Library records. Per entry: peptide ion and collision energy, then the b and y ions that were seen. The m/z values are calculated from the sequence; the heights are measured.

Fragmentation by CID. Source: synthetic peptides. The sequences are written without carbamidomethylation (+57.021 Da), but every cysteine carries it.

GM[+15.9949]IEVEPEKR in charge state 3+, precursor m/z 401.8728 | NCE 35
152.111	2	y2^2+
175.119	13	y1
205.064	108	b2
265.158	46	y4^2+
303.214	26	y2
318.148	32	b3
329.680	17	y5^2+
379.214	58	y6^2+
432.257	5	y3
443.735	185	y7^2+
447.191	12	b4
500.277	999	y8^2+
515.250	3	b9^2+
529.309	24	y4
546.259	10	b5
573.795	4	y9^2+
658.352	6	y5
675.302	7	b6
757.420	9	y6
772.355	1	b7
886.463	1	y7
901.397	1	b8

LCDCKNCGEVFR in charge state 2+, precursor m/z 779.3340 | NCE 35
274.122	58	b2
322.187	105	y2
384.179	24	y6^2+
389.149	159	b3
421.256	286	y3
441.200	32	y7^2+
476.178	46	b7^2+
505.248	85	y8^2+
549.180	94	b4
550.298	163	y4
569.210	59	b9^2+
585.263	857	y9^2+
607.320	351	y5
618.744	47	b10^2+
642.777	509	y10^2+
677.275	168	b5
692.278	95	b11^2+
722.792	999	y11^2+
767.350	445	y6
791.317	46	b6
881.393	905	y7
951.348	91	b7
1008.370	30	b8
1009.488	183	y8
1137.412	179	b9
1169.519	239	y9
1236.481	115	b10
1284.546	281	y10
1383.549	110	b11

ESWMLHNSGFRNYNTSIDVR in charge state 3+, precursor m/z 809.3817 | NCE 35
274.187	877	y2
295.169	4	y5^2+
389.214	14	y3
402.714	4	y7^2+
403.161	55	b3
484.246	7	y8^2+
502.298	5	y4
534.202	36	b4
541.267	10	y9^2+
589.330	26	y5
595.258	2	b10^2+
619.318	48	y10^2+
647.286	37	b5
673.309	25	b11^2+
690.378	41	y6
692.852	39	y11^2+
721.363	75	y12^2+
730.330	52	b12^2+
764.879	187	y13^2+
784.345	100	b6
804.421	4	y7
821.900	333	y14^2+
868.884	37	b14^2+
890.430	999	y15^2+
898.388	57	b7
919.407	46	b15^2+
967.484	49	y8
985.420	26	b8
1019.465	33	b17^2+
1042.441	14	b9
1081.527	37	y9
1126.513	19	b19^2+
1149.048	4	y19^2+
1189.510	16	b10
1237.628	4	y10
1345.611	8	b11
1384.697	2	y11
1459.654	4	b12
1622.717	1	b13
1736.760	3	b14

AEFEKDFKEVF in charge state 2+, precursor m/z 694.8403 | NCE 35
201.087	57	b2
265.155	91	y2
303.150	31	b5^2+
335.184	2	y5^2+
348.155	81	b3
360.664	1	b6^2+
394.197	14	y3
434.198	7	b7^2+
456.745	22	y7^2+
477.198	121	b4
498.245	77	b8^2+
521.266	18	y8^2+
522.292	74	y4
562.767	276	b9^2+
594.800	616	y9^2+
605.293	54	b5
612.301	999	b10^2+
659.322	50	y10^2+
669.361	158	y5
720.320	240	b6
784.388	106	y6
867.388	217	b7
912.483	154	y7
995.483	186	b8
1041.525	58	y8
1124.526	118	b9
1188.594	64	y9
1223.594	29	b10

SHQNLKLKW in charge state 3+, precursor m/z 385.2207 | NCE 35
167.100	60	y2^2+
177.082	1	b3^2+
205.097	352	y1
223.642	10	y3^2+
225.098	987	b2
234.104	3	b4^2+
287.689	61	y4^2+
333.192	100	y2
344.231	82	y5^2+
353.157	102	b3
354.693	136	b6^2+
401.253	78	y6^2+
411.235	90	b7^2+
446.276	360	y3
465.282	999	y7^2+
467.200	345	b4
475.283	638	b8^2+
533.811	257	y8^2+
574.371	213	y4
580.284	283	b5
687.455	27	y5
708.379	151	b6
801.498	8	y6
821.463	94	b7
929.557	2	y7

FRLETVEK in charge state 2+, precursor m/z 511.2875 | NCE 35
147.113	55	y1
273.655	3	b4^2+
276.155	148	y2
303.161	1	y5^2+
304.177	65	b2
324.179	9	b5^2+
359.703	50	y6^2+
375.224	54	y3
417.261	23	b3
437.753	30	y7^2+
438.235	30	b7^2+
476.271	224	y4
546.303	271	b4
605.314	18	y5
647.351	139	b5
718.398	277	y6
746.420	677	b6
874.499	9	y7
875.462	999	b7

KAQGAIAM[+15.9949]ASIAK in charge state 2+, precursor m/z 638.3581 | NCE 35
200.139	181	b2
218.150	207	y2
285.174	24	b6^2+
318.673	7	y6^2+
320.692	11	b7^2+
328.198	195	b3
331.234	121	y3
385.219	68	b4
394.210	49	b8^2+
410.733	29	y8^2+
418.266	235	y4
429.729	40	b9^2+
446.252	4	y9^2+
456.257	321	b5
473.245	96	b10^2+
474.763	36	y10^2+
489.303	263	y5
565.305	111	b12^2+
569.341	555	b6
574.311	239	y12^2+
640.378	9	b7
707.376	870	y7
787.413	119	b8
820.460	657	y8
858.450	157	b9
891.497	238	y9
945.482	233	b10
948.518	999	y10
1058.566	441	b11
1076.577	338	y11
1129.603	478	b12
1147.614	783	y12

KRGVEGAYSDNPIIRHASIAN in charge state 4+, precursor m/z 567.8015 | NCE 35
171.616	1	b3^2+
204.098	54	y2
221.150	4	b4^2+
233.470	4	b7^3+
285.203	40	b2
285.672	40	b5^2+
294.503	6	y8^3+
314.182	6	b6^2+
317.182	16	y3
332.198	14	y9^3+
342.225	10	b3
349.701	105	b7^2+
355.177	12	b10^3+
364.549	2	y10^3+
384.709	9	y7^2+
393.191	19	b11^3+
404.214	28	y4
425.542	40	b12^3+
431.233	108	b8^2+
441.251	33	y8^2+
441.293	33	b4
463.237	41	b13^3+
474.749	31	b9^2+
475.251	34	y5
500.932	84	b14^3+
524.271	141	y14^3+
532.262	428	b10^2+
546.320	100	y10^2+
552.965	175	b15^3+
566.957	1	y16^3+
570.336	15	b5
589.283	358	b11^2+
598.652	152	b16^3+
603.341	180	y11^2+
612.310	23	y6
622.331	317	b17^3+
627.357	40	b6
637.810	63	b12^2+
642.994	12	y18^3+
651.341	999	b18^3+
660.855	69	y12^2+
689.036	471	b19^3+
694.352	110	b13^2+
698.394	87	b7
704.371	237	y13^2+
712.715	816	b20^3+
714.035	217	y20^3+
750.894	86	b14^2+
768.411	50	y7
785.902	261	y14^2+
828.944	30	b15^2+
849.932	34	y16^2+
861.458	20	b8
881.495	84	y8
897.474	23	b16^2+
914.453	6	y17^2+
948.490	25	b9
963.987	7	y18^2+
976.508	19	b18^2+
994.579	4	y9
1063.517	31	b10
1091.632	5	y10
1177.560	7	b11
1205.675	2	y11

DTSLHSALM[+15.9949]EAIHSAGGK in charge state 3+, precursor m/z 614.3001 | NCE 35
204.134	10	y2
217.082	22	b2
261.156	41	y3
278.646	78	y6^2+
304.114	37	b3
321.148	5	b6^2+
332.193	59	y4
335.188	34	y7^2+
370.706	85	y8^2+
413.209	15	b8^2+
417.198	22	b4
419.225	201	y5
435.227	56	y9^2+
486.726	107	b9^2+
508.745	132	y10^2+
551.248	217	b10^2+
554.257	318	b5
556.284	485	y6
565.287	179	y11^2+
600.806	139	y12^2+
641.289	52	b6
643.308	39	b12^2+
644.322	498	y13^2+
669.368	378	y7
712.326	215	b7
712.851	999	y14^2+
740.405	151	y8
769.393	137	y15^2+
790.872	67	b15^2+
812.909	440	y16^2+
819.383	36	b16^2+
825.410	170	b8
847.894	117	b17^2+
869.448	179	y9
972.445	38	b9
1016.483	37	y10
1101.488	63	b10
1129.567	8	y11
1172.525	87	b11
1200.604	10	y12
1285.609	49	b12
1287.636	8	y13

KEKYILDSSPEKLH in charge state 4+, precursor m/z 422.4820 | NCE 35
129.418	34	b3^3+
135.084	1	y2^2+
156.077	142	y1
176.104	3	y4^3+
199.132	52	y3^2+
221.467	1	b5^3+
237.466	1	y6^3+
258.145	46	b2
259.162	6	b6^3+
263.653	4	y4^2+
269.161	50	y2
275.155	11	b4^2+
304.819	7	y8^3+
312.179	644	y5^2+
326.515	5	b8^3+
331.697	121	b5^2+
342.514	115	y9^3+
355.526	89	b9^3+
355.695	89	y6^2+
380.208	107	y10^3+
386.240	45	b3
388.239	70	b6^2+
397.256	149	y3
399.211	293	y7^2+
430.891	3	b11^3+
434.563	23	y11^3+
445.753	73	b7^2+
456.725	481	y8^2+
473.589	11	b12^3+
477.261	60	y12^3+
489.269	40	b8^2+
511.284	122	b13^3+
513.267	999	y9^2+
520.275	189	y13^3+
526.298	93	y4
532.785	101	b9^2+
549.303	21	b4
569.809	59	y10^2+
581.311	6	b10^2+
623.351	278	y5
645.832	81	b11^2+
651.340	67	y11^2+
662.387	43	b5
710.383	43	y6
715.388	9	y12^2+
766.422	1	b13^2+
775.471	6	b6
797.415	25	y7
890.498	3	b7
912.442	10	y8
1025.526	2	y9
1064.562	1	b9
1161.615	1	b10

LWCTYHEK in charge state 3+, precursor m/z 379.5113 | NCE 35
147.113	9	y1
207.111	6	y3^2+
276.155	14	y2
288.642	6	y4^2+
300.171	170	b2
339.166	36	y5^2+
413.214	22	y3
419.182	999	y6^2+
431.189	14	b6^2+
460.201	11	b3
495.711	15	b7^2+
561.249	6	b4
576.278	22	y4
677.325	19	y5
724.312	1	b5
837.356	5	y6
861.371	1	b6